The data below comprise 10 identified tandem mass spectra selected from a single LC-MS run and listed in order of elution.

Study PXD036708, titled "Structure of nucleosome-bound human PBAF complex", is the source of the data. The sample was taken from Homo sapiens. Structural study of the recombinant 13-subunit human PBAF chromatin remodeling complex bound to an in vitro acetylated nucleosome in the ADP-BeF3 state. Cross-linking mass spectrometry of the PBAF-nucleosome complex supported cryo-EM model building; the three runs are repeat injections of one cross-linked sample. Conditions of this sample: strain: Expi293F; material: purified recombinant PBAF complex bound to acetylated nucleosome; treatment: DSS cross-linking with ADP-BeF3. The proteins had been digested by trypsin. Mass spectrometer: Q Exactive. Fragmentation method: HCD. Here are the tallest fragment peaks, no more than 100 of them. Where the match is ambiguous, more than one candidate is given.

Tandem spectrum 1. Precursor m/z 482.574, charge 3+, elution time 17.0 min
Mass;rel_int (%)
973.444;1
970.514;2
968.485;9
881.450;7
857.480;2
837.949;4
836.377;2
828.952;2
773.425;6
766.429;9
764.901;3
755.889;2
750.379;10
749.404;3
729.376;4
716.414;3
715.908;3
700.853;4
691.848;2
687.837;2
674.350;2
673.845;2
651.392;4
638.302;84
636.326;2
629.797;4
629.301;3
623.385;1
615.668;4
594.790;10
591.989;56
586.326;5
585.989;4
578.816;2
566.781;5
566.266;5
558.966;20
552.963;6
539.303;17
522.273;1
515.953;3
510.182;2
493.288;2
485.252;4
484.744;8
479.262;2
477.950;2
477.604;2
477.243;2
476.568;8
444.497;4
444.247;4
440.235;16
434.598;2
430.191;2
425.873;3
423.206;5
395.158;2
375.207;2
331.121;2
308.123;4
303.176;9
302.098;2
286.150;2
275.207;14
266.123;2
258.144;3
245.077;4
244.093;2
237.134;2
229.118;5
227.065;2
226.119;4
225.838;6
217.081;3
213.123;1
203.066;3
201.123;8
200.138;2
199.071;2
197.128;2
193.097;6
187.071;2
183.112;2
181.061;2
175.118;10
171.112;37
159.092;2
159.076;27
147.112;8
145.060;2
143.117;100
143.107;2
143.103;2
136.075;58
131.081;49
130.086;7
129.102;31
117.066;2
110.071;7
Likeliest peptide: AVSGYSDQVVHQR (99%)
Chemical formula: C61H96N20O21 | Explained intensity: 53% | Taxon: Homo sapiens | Order taken from the database: G4-Y5, Q8-V9
Peak labels: 143.117 a_2, 638.302 y_11 2+, 136.075 imm Y, 171.112 b_2, 539.303 y_4, 440.235 y_3, 175.118 y_1, 594.790 y_10 2+, 303.176 y_2, 968.485 y_8, 766.429 y_6, 476.568 prec-H2O 3+, 484.744 y_8 2+, 110.071 imm H, 881.450 y_7, 423.206 y_3-NH3, 308.123 int SGY, 629.797 y_11-NH3 2+, 258.144 b_3, 425.873 y_11 3+, 749.404 y_6-NH3, 629.301 y_11-H2O 2+, 203.066 int SD, 331.121 int SDQ, 237.134 int VH, 286.150 y_2-NH3, 117.066 int SG-CO, 687.837 y_12 2+, 266.123 int HQ, 375.207 y_6-NH3 2+, 244.093 int DQ, 430.191 int SDQV, 145.060 int SG, 522.273 y_4-NH3

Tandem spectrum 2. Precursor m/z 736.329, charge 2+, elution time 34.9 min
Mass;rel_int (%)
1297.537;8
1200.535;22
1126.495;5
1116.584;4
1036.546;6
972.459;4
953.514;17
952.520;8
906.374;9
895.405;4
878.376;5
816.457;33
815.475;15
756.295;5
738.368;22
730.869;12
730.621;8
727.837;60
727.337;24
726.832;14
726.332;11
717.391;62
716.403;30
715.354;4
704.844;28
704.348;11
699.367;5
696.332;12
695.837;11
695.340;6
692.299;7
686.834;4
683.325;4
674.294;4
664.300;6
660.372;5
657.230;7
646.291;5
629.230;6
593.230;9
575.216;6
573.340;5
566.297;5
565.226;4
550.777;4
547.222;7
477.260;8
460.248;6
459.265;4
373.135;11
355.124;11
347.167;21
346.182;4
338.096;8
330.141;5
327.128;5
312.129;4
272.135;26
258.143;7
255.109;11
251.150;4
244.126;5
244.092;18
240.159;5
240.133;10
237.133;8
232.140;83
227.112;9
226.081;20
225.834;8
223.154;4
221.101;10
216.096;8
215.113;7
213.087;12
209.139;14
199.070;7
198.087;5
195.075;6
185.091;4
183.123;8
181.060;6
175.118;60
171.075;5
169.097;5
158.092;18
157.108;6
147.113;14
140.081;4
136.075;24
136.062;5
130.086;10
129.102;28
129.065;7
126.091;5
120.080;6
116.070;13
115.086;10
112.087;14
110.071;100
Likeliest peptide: RDPMYNEYLDR (98%)
Chemical formula: C63H94N18O21S | Explained intensity: 19% | Taxon: Homo sapiens | Order taken from the database: R1-D2, P3-M4, Y5-N6, Y8-D10
Peak labels: 175.118 y_1, 272.135 b_2, 136.075 imm Y, 727.337 prec-H2O 2+, 1200.535 y_9, 158.092 y_1-NH3, 112.087 imm R-NH3, 255.109 b_2-NH3, 906.374 b_7, 1297.537 b_10, 695.340 y_5, 157.108 y_1-H2O, 878.376 a_7, 566.297 y_4, 972.459 y_7

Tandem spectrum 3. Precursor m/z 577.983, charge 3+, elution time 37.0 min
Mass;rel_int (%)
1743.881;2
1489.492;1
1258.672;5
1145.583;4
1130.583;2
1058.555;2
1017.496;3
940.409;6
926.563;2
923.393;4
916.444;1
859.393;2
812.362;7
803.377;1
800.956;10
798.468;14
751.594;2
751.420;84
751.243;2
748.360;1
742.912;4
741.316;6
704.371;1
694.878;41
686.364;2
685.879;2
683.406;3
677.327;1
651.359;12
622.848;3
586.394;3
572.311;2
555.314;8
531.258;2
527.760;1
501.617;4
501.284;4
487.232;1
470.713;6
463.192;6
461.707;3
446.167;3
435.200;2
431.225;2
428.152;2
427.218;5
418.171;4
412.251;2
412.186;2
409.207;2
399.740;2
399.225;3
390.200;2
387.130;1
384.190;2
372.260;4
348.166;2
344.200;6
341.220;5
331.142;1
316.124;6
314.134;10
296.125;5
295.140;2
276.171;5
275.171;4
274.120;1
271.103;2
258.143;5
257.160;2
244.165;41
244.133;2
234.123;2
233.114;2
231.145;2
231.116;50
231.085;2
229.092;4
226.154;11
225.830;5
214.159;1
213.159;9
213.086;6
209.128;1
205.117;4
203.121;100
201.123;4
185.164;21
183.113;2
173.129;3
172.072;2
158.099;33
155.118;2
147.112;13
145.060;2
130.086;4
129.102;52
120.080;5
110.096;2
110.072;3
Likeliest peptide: MVISGGNFKPDTLKPK (99%)
Chemical formula: C78H130N20O22S | Explained intensity: 73% | Taxon: Homo sapiens | Order taken from the database: G6-F8, P10-D11, T12-L13
Peak labels: 203.121 a_2, 751.420 y_14 2+, 129.102 y_1-H2O, 231.116 b_2, 694.878 y_13 2+, 244.165 y_2, 798.468 y_7, 147.112 y_1, 651.359 y_12 2+, 226.154 y_2-H2O, 314.134 int PDT, 800.956 y_15 2+, 555.314 int PDTLK, 344.200 b_3, 316.124 int SGGN, 213.086 int PD, 427.218 int PDTL, 258.143 int ISG, 120.080 imm F, 296.125 int PDT-H2O, 276.171 int FK, 130.086 y_1-NH3, 501.617 y_14 3+ M+1, 201.123 int IS, 229.092 int GGN, 501.284 y_14 3+, 742.912 y_14-NH3 2+, 372.260 y_3, 173.129 int IS-CO, 622.848 y_11 2+, 586.394 y_5, 683.406 y_6-H2O, 145.060 int SG, 686.364 y_13-NH3 2+, 172.072 int GN, 926.563 y_8, 572.311 prec-NH3 3+, 685.879 y_13-H2O 2+, 431.225 b_4, 183.113 int IS-H2O, 399.740 y_7 2+
Another precursor seems to contribute: VIQAGM(ox)FDQK, 2+, precursor 576.79. Ions: 213.159 b_2, 275.171 y_2, 341.220 b_3, 390.200 y_3, 412.251 b_4, 741.316 y_6, 812.362 y_7

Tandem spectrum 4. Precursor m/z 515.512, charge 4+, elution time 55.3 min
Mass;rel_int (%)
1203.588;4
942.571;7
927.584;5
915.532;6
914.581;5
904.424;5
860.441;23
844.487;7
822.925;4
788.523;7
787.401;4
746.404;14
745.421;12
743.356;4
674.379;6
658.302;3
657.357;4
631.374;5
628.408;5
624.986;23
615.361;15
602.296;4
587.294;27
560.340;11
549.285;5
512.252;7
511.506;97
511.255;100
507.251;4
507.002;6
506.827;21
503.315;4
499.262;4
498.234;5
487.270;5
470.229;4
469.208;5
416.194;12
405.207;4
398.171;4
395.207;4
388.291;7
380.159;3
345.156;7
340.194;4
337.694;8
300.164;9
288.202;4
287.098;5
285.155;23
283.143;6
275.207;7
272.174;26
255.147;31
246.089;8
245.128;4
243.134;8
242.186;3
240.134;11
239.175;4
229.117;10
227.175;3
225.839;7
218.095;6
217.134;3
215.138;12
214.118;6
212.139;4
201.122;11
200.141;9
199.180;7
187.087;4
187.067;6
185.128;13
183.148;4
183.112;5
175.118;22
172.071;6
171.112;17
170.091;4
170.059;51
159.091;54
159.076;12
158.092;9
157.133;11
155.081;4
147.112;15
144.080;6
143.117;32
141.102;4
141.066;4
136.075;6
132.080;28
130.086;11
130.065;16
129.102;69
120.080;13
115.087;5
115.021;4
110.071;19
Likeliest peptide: WLDALEKGELDDNGDLKK (99%)
Chemical formula: C90H143N23O32 | Explained intensity: 41% | Taxon: Homo sapiens | Order taken from the database: L5-K7, G8-L10
Peak labels: 511.255 prec-NH3 4+, 511.506 prec-NH3 4+ M+1, 129.102 y_1-H2O, 159.091 imm W, 587.294 y_16 3+, 272.174 a_2, 624.986 y_17 3+, 147.112 y_1, 560.340 y_5, 130.086 y_1-NH3, 337.694 y_6 2+, 388.291 y_3, 275.207 y_2, 674.379 y_6, 904.424 y_8, 287.098 int DNG, 602.296 y_11 2+, 395.207 y_7 2+, 822.925 y_15 2+, 1203.588 y_11, 657.357 y_6-NH3, 787.401 y_14 2+, 503.315 y_4

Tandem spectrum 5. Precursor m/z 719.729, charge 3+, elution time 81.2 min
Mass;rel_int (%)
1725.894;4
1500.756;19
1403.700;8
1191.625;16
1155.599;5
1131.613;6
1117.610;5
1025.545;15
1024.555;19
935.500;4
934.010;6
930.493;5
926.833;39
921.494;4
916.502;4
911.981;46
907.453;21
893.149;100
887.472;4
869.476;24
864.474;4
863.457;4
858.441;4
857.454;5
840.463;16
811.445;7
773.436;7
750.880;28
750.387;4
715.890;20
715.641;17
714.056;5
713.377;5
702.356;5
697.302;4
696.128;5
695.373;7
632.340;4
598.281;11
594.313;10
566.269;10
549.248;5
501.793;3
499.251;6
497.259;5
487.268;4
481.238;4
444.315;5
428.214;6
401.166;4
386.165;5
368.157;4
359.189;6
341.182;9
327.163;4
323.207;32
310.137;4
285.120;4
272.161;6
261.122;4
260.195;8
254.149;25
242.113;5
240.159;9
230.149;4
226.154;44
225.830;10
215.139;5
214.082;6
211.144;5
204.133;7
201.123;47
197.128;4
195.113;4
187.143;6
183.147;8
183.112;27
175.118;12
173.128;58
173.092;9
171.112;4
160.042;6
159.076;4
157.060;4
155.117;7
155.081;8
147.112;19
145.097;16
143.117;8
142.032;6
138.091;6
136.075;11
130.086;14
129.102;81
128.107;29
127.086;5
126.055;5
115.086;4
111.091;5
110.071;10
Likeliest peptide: KGLMGPLTELDTKDVDALLK (90%)
Chemical formula: C95H165N23O31S | Explained intensity: 14% | Taxon: Homo sapiens | Order taken from the database: K1-M4, P6-L10, T12-K13, V15-D16
Peak labels: 129.102 y_1-H2O, 147.112 y_1, 130.086 y_1-NH3, 260.195 y_2, 773.436 y_7, 187.143 y_3 2+, 714.056 prec-NH3 3+, 1155.599 b_11, 444.315 y_4, 1117.610 y_10, 487.268 b_5, 750.387 b_14 2+, 864.474 y_16 2+, 501.793 y_9 2+

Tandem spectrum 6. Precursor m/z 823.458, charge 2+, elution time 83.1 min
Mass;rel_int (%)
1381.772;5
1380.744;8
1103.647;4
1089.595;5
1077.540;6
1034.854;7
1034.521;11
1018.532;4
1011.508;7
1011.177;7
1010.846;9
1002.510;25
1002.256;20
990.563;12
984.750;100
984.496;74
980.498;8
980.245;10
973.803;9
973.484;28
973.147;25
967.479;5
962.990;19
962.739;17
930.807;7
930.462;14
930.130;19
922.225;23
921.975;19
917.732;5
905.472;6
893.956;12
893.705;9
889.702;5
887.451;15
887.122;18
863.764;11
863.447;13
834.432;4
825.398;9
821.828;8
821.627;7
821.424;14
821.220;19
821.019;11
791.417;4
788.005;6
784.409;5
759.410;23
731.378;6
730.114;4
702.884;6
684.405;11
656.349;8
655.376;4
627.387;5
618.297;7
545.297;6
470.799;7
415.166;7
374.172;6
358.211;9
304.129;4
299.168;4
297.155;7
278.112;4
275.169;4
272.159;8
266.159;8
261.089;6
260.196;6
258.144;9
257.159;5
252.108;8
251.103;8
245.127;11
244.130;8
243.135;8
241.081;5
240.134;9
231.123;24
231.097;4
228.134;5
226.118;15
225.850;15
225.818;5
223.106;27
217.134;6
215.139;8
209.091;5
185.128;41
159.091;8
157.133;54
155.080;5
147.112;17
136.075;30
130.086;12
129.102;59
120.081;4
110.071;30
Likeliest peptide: KHNYLPFIMELLK (90%)
Chemical formula: C79H124N18O18S | Explained intensity: 17% | Taxon: Homo sapiens | Order taken from the database: N3-Y4, P6-L11
Peak labels: 129.102 y_1-H2O, 110.071 imm H, 136.075 imm Y, 759.410 y_12 2+, 147.112 y_1, 990.563 y_8, 130.086 y_1-NH3, 266.159 b_2, 656.349 b_5, 1380.744 y_11, 260.196 y_2, 1103.647 y_9, 120.081 imm F

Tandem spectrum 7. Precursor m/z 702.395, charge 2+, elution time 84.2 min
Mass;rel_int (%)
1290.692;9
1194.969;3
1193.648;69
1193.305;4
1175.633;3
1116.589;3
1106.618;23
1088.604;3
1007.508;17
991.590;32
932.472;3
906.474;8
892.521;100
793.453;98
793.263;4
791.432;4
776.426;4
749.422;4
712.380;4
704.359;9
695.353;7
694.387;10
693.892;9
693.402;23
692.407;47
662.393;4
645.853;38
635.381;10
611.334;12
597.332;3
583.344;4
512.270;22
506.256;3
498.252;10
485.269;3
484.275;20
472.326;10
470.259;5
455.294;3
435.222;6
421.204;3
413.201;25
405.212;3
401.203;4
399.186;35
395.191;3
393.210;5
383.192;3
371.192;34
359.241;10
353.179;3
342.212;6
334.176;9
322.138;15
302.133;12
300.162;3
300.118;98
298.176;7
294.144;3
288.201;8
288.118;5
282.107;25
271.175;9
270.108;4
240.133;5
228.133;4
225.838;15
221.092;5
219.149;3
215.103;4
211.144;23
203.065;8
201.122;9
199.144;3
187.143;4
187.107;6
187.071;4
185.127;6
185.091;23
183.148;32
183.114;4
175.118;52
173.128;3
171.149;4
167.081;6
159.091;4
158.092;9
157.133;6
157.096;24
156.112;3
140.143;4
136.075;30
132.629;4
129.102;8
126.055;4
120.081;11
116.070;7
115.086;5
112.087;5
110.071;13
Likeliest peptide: LPSDVVTGYLALR (99%)
Chemical formula: C64H106N16O19 | Explained intensity: 80% | Taxon: Homo sapiens | Order taken from the database: none
Peak labels: 892.521 y_8, 793.453 y_7, 300.118 int PSD, 1193.648 y_11, 175.118 y_1, 692.407 y_6, 645.853 y_12 2+, 399.186 int PSDV, 183.148 a_2, 991.590 y_9, 136.075 imm Y, 413.201 b_4, 282.107 int PSD-H2O, 157.096 int PS-CO, 1106.618 y_10, 211.144 b_2, 185.091 int PS, 512.270 b_5, 484.275 a_5, 322.138 int TGY, 302.133 int SDV, 611.334 b_6, 498.252 int PSDVV, 359.241 y_3, 635.381 y_5, 472.326 y_4, 334.176 int GYL, 158.092 y_1-NH3, 271.175 y_2-NH3, 1290.692 y_12, 201.122 int VT, 288.201 y_2, 203.065 int SD, 298.176 b_3, 185.127 int LA, 342.212 y_3-NH3, 187.107 int DV-CO, 157.133 int LA-CO, 435.222 int TGYL, 167.081 int PS-H2O, 221.092 int GY, 112.087 imm R-NH3, 583.344 a_6, 712.380 b_7, 215.103 int DV, 776.426 y_7-NH3, 401.203 int SDVV, 183.114 int VT-H2O, 171.149 int VV-CO, 455.294 y_4-NH3, 395.191 b_4-H2O, 597.332 y_11 2+, 405.212 int GYLA, 1175.633 y_11-H2O, 1088.604 y_10-H2O, 1116.589 b_11, 173.128 int VT-CO, 421.204 int VTGY, 199.144 int VV, 932.472 b_9

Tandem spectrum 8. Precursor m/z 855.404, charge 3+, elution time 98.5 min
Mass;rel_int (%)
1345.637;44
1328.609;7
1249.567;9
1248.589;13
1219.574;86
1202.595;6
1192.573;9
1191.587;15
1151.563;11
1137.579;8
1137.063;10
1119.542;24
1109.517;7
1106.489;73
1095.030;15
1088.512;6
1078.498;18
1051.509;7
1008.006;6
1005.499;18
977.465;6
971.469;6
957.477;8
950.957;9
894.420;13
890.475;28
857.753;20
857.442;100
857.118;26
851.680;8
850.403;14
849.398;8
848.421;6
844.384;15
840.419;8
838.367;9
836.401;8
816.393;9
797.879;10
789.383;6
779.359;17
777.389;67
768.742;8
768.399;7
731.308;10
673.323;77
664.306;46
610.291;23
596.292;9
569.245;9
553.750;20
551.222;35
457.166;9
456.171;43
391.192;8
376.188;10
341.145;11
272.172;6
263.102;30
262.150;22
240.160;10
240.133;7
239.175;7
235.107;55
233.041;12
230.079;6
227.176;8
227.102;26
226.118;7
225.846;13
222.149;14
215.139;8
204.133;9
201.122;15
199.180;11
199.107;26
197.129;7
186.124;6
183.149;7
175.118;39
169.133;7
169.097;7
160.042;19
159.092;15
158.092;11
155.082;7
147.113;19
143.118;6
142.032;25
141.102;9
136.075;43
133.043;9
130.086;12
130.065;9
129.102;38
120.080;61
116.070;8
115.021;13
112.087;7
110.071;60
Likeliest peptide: DFLSC(cam)RPTEIPENDILLC(cam)ESR (99%)
Chemical formula: C108H174N30O38S2 | Explained intensity: 56% | Taxon: Homo sapiens | Order taken from the database: D1-F2, C5-E9
Peak labels: 1219.574 b_10, 673.323 y_11 2+, 1106.489 b_9, 777.389 y_6, 120.080 imm F, 235.107 a_2, 664.306 y_5, 1345.637 y_11, 456.171 int PEND, 175.118 y_1, 551.222 y_4, 263.102 b_2, 890.475 y_7, 199.107 int PT, 227.102 int PE, 1119.542 y_9, 610.291 b_10 2+, 262.150 y_2, 553.750 b_9 2+, 1005.499 y_8, 1078.498 b_18-H2O 2+, 201.122 int LS, 1191.587 a_10, 894.420 b_15 2+, 1248.589 y_10, 341.145 int PEN, 158.092 y_1-NH3, 199.180 int IL-CO, 1151.563 y_19 2+, 376.188 b_3, 133.043 imm C(cam), 950.957 b_16 2+, 849.398 prec-H2O 3+, 391.192 y_3, 836.401 y_14-NH3 2+, 227.176 int IL, 112.087 imm R-NH3, 1328.609 y_11-NH3, 1051.509 y_17 2+

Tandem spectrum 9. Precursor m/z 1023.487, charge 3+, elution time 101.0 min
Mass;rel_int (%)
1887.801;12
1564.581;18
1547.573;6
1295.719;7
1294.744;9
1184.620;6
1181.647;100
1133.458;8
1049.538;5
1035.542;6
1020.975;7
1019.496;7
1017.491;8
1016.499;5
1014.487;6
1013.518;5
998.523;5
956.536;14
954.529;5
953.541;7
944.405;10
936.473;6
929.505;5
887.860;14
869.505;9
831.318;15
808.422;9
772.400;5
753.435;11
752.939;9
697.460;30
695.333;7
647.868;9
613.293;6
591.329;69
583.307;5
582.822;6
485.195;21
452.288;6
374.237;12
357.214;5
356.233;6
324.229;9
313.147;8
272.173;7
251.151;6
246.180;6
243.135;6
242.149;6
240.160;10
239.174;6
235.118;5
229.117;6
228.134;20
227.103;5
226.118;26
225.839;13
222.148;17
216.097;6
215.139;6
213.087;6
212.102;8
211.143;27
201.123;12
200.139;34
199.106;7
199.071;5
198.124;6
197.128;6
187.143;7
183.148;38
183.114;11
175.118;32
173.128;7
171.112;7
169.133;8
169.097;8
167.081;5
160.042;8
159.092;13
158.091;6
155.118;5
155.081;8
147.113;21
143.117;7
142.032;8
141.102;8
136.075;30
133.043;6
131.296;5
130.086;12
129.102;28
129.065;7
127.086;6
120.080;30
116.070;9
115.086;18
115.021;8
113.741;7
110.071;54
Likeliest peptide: NISSDDSEDGLDDSNPLLPQSGDPLIQVK (90%)
Chemical formula: C128H206N34O53 | Explained intensity: 41% | Taxon: Homo sapiens | Order taken from the database: N1-I2, S3-L11, D12-N15, P16-L17, P19-Q20, G22-D23, P24-I26
Peak labels: 1181.647 y_11, 591.329 y_11 2+, 200.139 a_2, 697.460 y_6, 129.102 y_1-H2O, 485.195 int PQSGD, 147.113 y_1, 228.134 b_2, 1564.581 b_15, 956.536 y_9, 130.086 y_1-NH3, 1887.801 b_18, 374.237 y_3, 753.435 y_14 2+ M+1, 647.868 y_12 2+, 324.229 int PLL, 1294.744 y_12, 752.939 y_14 2+, 869.505 y_8, 1017.491 prec-H2O 3+, 1133.458 b_11, 313.147 int PQS, 452.288 int LLPQ, 1547.573 b_15-NH3, 246.180 y_2, 582.822 y_11-NH3 2+, 357.214 y_3-NH3

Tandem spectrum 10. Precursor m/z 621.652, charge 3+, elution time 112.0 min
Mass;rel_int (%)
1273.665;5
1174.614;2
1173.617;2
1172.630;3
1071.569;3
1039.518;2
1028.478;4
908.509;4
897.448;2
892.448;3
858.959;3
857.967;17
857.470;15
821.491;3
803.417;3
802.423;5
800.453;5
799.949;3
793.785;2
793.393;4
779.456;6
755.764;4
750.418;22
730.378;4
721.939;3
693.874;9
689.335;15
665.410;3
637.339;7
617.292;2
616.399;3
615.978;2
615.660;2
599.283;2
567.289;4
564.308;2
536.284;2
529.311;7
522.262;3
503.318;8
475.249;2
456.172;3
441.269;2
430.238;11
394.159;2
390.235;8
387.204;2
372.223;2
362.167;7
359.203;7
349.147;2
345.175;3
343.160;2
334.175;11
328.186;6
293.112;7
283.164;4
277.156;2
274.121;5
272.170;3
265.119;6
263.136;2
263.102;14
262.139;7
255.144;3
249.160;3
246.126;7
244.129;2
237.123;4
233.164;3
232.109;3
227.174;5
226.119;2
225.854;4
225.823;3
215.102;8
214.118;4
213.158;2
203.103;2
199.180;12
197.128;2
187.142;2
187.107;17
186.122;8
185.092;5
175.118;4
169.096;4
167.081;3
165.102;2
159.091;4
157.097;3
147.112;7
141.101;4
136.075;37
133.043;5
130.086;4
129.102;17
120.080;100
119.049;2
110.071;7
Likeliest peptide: C(cam)LLTELPSFLC(cam)VASPR (99%)
Chemical formula: C82H135N21O24S2 | Explained intensity: 31% | Taxon: Homo sapiens | Order taken from the database: C1-L2, T4-E5, P7-S8
Peak labels: 120.080 imm F, 689.335 y_6, 430.238 y_4, 246.126 a_2, 359.203 y_3, 529.311 y_5, 274.121 b_2, 133.043 a_1, 802.423 y_7, 730.378 b_6, 567.289 y_10 2+, 175.118 y_1, 255.144 y_2-NH3, 345.175 y_6 2+, 272.170 y_2, 387.204 b_3, 599.283 b_5-H2O, 617.292 b_5, 475.249 y_8 2+, 1174.614 b_10, 615.978 prec-NH3 3+